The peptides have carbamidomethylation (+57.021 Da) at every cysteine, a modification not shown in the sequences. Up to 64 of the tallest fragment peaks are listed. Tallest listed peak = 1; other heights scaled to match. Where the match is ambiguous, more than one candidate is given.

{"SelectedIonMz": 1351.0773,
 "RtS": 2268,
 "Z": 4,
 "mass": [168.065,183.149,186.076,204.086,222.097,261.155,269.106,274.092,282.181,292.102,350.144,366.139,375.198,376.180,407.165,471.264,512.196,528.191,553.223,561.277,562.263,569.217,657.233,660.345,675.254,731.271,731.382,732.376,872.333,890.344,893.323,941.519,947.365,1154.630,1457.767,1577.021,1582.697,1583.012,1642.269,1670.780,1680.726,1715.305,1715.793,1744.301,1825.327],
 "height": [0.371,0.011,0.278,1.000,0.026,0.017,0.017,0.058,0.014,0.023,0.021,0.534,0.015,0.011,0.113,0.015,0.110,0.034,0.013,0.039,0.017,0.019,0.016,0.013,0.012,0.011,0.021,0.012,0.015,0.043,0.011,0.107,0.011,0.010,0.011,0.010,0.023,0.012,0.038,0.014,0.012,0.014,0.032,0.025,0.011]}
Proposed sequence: none found
Measured neutral mass: 5400.280 Da

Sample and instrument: The protein sample was treated with trypsin for digestion. These are HCD spectra.